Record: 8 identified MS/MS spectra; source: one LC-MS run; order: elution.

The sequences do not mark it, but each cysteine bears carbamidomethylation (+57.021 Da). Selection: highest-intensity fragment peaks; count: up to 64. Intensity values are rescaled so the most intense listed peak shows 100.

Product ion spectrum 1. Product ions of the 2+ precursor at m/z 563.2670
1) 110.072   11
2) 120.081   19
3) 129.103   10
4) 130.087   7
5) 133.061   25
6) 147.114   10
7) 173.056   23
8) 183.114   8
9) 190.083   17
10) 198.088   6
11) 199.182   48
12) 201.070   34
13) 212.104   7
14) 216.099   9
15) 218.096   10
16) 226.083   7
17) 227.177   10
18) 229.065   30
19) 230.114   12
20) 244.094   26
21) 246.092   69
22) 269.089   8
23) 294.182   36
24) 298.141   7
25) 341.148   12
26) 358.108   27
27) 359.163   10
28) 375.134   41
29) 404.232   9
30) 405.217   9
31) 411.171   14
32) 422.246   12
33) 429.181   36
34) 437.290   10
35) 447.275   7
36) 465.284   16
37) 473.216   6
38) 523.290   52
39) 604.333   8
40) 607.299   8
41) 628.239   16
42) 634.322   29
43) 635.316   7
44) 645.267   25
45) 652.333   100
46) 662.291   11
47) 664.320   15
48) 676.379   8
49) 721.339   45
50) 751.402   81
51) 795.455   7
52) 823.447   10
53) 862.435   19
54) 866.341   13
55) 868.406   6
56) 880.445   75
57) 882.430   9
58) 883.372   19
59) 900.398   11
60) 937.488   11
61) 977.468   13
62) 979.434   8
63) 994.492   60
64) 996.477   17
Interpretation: MNEVETQFK
Certainty: 99%
PTMs: none
Assigned peaks:
120.081 → Imm-F
129.103 → y1-H2O+
130.087 → y1-NH3+
147.114 → y1+
212.104 → internal TQ-H2O
216.099 → internal NE-CO
218.096 → a2+
226.083 → internal NE-H2O
229.065 → b2-NH3+
230.114 → internal TQ
244.094 → internal NE
246.092 → b2+
294.182 → y2+
358.108 → b3-NH3+
375.134 → b3+
404.232 → y3-H2O+
405.217 → y3-NH3+
422.246 → y3+
523.290 → y4+
634.322 → y5-H2O+
652.333 → y5+
751.402 → y6+
862.435 → y7-H2O+
880.445 → y7+
977.468 → y8-NH3+
994.492 → y8+

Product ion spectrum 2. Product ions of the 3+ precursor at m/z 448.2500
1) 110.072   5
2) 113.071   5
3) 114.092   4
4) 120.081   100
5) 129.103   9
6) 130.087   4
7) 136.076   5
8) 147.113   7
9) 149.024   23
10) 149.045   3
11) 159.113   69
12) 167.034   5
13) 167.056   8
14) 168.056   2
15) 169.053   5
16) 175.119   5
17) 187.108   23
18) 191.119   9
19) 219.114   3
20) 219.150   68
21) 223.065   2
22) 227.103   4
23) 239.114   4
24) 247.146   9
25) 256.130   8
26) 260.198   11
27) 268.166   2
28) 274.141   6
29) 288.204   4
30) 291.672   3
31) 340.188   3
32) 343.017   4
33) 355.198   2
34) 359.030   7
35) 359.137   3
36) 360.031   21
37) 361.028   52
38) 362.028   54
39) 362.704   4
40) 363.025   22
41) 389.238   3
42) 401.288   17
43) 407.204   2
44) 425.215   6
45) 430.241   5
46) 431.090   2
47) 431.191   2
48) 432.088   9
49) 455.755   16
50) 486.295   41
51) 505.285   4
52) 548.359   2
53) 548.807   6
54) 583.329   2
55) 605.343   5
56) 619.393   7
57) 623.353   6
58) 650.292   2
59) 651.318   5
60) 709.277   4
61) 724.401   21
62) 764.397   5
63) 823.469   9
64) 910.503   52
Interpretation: FVSVSVTHPELK
Certainty: 99%
PTMs: none
Assigned peaks:
110.072 → Imm-H
120.081 → Imm-F
129.103 → y1-H2O+
130.087 → y1-NH3+
147.113 → y1+
159.113 → internal VS-CO
187.108 → internal VS
219.150 → a2+
227.103 → internal PE
239.114 → internal TH
247.146 → b2+
256.130 → internal SVS-H2O
260.198 → y2+
274.141 → internal SVS
340.188 → internal PEL
362.704 → y6++
389.238 → y3+
425.215 → internal SVTH
455.755 → y8++
486.295 → y4+
505.285 → y9++
548.807 → y10++
605.343 → y5-H2O+
623.353 → y5+
724.401 → y6+
823.469 → y7+
910.503 → y8+

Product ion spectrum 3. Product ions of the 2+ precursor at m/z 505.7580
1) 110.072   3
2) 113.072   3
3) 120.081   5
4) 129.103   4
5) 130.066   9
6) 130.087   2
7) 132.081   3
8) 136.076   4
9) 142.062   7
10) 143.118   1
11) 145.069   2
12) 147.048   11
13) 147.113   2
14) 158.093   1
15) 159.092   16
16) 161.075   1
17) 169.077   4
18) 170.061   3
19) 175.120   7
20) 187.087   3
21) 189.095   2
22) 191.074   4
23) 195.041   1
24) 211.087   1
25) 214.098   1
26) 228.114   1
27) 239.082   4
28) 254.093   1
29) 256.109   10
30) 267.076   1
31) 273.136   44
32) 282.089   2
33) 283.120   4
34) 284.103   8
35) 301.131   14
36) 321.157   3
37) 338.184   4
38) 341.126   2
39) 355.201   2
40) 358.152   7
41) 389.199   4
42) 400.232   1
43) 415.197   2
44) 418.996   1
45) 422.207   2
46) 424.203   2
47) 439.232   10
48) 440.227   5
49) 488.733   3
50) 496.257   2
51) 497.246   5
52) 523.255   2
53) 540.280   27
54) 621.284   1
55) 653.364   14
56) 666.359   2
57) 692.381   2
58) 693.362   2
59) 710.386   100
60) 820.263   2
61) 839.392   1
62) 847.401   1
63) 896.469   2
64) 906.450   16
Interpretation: NWGLTTYR
Certainty: 99%
PTMs: none
Assigned peaks:
136.076 → Imm-Y
158.093 → y1-NH3+
159.092 → Imm-W
175.120 → y1+
273.136 → a2+
283.120 → b2-H2O+
284.103 → b2-NH3+
301.131 → b2+
321.157 → y2-NH3+
338.184 → y2+
341.126 → b3-NH3+
358.152 → b3+
422.207 → y3-NH3+
439.232 → y3+
440.227 → y7-NH3++
497.246 → precursor-NH3++
523.255 → y4-NH3+
540.280 → y4+
653.364 → y5+
692.381 → y6-H2O+
693.362 → y6-NH3+
710.386 → y6+
896.469 → y7+

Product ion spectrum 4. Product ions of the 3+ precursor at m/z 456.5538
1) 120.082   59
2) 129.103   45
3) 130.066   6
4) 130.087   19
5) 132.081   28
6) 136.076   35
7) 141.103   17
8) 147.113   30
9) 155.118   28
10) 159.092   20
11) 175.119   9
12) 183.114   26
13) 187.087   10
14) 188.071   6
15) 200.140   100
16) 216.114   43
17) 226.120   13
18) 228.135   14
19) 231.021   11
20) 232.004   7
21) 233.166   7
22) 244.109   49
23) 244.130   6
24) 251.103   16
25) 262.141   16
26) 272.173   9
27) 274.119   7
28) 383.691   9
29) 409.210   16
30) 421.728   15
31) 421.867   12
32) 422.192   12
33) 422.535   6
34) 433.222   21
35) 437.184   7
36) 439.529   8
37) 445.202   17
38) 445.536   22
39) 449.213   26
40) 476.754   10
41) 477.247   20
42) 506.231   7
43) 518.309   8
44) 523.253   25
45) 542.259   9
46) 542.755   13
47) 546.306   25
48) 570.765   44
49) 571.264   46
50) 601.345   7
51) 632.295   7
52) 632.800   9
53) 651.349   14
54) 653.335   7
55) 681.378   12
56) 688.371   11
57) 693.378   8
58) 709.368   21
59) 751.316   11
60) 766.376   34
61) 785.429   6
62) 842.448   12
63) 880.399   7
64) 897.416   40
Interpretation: NIGWMDKNFDK
Certainty: 99%
PTMs: none
Assigned peaks:
120.082 → Imm-F
129.103 → y1-H2O+
130.087 → y1-NH3+
147.113 → y1+
159.092 → Imm-W
200.140 → a2+
216.114 → internal GW-CO
228.135 → b2+
244.109 → internal GW
244.130 → y2-H2O+
262.141 → y2+
383.691 → y6++
409.210 → y3+
449.213 → y7++
506.231 → y4-NH3+
523.253 → y4+
570.765 → y9++
571.264 → y9++ iso1
651.349 → y5+
766.376 → y6+
897.416 → y7+

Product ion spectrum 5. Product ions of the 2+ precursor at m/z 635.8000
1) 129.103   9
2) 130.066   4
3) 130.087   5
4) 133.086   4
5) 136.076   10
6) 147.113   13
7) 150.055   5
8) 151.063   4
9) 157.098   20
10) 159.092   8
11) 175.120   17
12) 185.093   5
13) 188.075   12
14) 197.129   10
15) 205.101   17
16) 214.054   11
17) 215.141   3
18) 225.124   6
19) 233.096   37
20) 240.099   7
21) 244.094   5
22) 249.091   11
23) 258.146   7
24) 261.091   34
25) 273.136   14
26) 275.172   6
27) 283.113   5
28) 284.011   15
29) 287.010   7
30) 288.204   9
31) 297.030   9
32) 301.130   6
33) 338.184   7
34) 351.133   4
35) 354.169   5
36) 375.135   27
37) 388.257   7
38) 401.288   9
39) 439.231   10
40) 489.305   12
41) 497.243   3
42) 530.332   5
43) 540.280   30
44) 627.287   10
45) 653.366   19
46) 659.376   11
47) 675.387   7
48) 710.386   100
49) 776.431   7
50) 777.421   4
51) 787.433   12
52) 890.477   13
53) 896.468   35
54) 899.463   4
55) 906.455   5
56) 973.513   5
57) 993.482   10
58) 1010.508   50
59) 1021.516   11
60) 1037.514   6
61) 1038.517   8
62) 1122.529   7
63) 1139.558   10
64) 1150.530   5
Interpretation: MENWGLTTYR
Certainty: 99%
PTMs: none
Assigned peaks:
136.076 → Imm-Y
159.092 → Imm-W
175.120 → y1+
197.129 → internal LT-H2O
215.141 → internal LT
233.096 → a2+
244.094 → internal EN
261.091 → b2+
273.136 → internal NW-CO
301.130 → internal NW
338.184 → y2+
375.135 → b3+
439.231 → y3+
497.243 → y8-NH3++
540.280 → y4+
627.287 → precursor-NH3++
653.366 → y5+
710.386 → y6+
896.468 → y7+
993.482 → y8-NH3+
1010.508 → y8+
1122.529 → y9-NH3+
1139.558 → y9+

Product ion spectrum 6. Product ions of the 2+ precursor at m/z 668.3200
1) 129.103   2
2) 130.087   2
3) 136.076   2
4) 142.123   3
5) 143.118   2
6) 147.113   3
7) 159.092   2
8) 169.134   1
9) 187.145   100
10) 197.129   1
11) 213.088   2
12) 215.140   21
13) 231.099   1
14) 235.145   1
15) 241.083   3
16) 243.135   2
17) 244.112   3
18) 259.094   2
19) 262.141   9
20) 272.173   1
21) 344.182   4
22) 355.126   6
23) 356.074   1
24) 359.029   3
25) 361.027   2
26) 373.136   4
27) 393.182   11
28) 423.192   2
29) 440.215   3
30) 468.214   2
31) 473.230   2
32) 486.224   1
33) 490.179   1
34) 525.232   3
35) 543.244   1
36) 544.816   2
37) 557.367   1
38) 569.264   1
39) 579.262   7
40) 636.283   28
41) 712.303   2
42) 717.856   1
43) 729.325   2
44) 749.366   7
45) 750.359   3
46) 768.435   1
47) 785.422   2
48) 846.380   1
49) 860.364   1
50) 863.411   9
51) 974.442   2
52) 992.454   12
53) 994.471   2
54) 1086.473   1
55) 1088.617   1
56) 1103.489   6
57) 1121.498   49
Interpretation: TIEENIGWMDK
Certainty: 99%
PTMs: none
Assigned peaks:
129.103 → y1-H2O+
130.087 → y1-NH3+
147.113 → y1+
159.092 → Imm-W
187.145 → a2+
197.129 → b2-H2O+
215.140 → b2+
231.099 → internal EE-CO
241.083 → internal EE-H2O
243.135 → internal IE
259.094 → internal EE
262.141 → y2+
344.182 → b3+
355.126 → internal EEN-H2O
373.136 → internal EEN
393.182 → y3+
473.230 → b4+
486.224 → internal IEEN
490.179 → internal GWMD
569.264 → b5-H2O+
579.262 → y4+
636.283 → y5+
749.366 → y6+
846.380 → y7-NH3+
863.411 → y7+
974.442 → y8-H2O+
992.454 → y8+
1103.489 → y9-H2O+
1121.498 → y9+

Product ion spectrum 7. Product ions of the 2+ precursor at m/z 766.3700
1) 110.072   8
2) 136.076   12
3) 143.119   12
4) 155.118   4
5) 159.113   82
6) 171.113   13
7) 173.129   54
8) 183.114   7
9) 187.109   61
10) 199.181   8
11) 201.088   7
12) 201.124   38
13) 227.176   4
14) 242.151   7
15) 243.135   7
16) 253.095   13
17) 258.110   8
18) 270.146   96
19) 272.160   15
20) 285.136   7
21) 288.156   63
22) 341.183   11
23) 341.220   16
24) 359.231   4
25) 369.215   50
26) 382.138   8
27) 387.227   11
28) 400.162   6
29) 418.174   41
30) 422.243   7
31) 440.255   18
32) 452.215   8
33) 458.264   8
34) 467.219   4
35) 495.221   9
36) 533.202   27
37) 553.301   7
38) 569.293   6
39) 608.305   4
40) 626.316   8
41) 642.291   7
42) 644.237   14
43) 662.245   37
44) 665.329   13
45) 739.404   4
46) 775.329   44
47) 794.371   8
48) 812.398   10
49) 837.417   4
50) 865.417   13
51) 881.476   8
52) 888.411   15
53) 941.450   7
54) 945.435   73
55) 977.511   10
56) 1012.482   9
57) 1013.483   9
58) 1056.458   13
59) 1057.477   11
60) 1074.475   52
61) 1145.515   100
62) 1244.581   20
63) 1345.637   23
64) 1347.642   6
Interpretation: SVTVAEGLIEDHFD
Certainty: 99%
PTMs: none
Assigned peaks:
110.072 → Imm-H
143.119 → internal VA-CO
159.113 → a2+
171.113 → internal VA
173.129 → internal VT-CO
183.114 → internal VT-H2O
187.109 → b2+
199.181 → internal LI-CO
201.088 → internal AE
201.124 → internal VT
227.176 → internal LI
243.135 → internal IE
253.095 → internal DH
258.110 → internal AEG
270.146 → b3-H2O+
272.160 → internal TVA
285.136 → internal HF
288.156 → b3+
359.231 → a4+
369.215 → b4-H2O+
382.138 → internal EDH
387.227 → b4+
400.162 → y3-H2O+
418.174 → y3+
440.255 → b5-H2O+
458.264 → b5+
495.221 → internal IEDH
533.202 → y4+
569.293 → b6-H2O+
626.316 → b12++
644.237 → y5-H2O+
662.245 → y5+
739.404 → b8-H2O+
775.329 → y6+
888.411 → y7+
945.435 → y8+
1056.458 → y9-H2O+
1074.475 → y9+
1145.515 → y10+
1244.581 → y11+
1345.637 → y12+

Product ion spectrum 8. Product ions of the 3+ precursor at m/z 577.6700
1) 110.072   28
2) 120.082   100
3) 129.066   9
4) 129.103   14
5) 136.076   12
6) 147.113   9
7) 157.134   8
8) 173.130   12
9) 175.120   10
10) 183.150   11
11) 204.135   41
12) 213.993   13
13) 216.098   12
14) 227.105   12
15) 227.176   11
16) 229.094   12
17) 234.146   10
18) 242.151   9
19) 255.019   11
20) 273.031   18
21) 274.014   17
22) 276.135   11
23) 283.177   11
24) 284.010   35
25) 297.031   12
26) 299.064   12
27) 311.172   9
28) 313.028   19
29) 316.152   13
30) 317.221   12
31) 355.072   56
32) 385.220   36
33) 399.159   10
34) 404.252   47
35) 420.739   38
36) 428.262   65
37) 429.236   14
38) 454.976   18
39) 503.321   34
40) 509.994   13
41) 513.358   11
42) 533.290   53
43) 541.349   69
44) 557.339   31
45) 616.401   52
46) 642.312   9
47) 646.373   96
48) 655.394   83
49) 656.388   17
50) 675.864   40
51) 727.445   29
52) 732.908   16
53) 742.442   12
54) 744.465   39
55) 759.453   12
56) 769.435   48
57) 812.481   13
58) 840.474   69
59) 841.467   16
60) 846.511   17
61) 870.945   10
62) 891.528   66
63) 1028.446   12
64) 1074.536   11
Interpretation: RASLINNAFQLVSIGK
Certainty: 99%
PTMs: none
Assigned peaks:
120.082 → Imm-F
129.103 → y1-H2O+
147.113 → y1+
204.135 → y2+
227.176 → internal LI
229.094 → internal NN
242.151 → internal QL
276.135 → internal FQ
317.221 → y3+
385.220 → b7++
404.252 → y4+
420.739 → b8++
428.262 → b4+
503.321 → y5+
541.349 → b5+
616.401 → y6+
655.394 → b6+
727.445 → y7-NH3+
744.465 → y7+
769.435 → b7+
812.481 → a8+
840.474 → b8+
891.528 → y8+

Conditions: The sample derives from Homo sapiens. Which fragmentation method? HCD.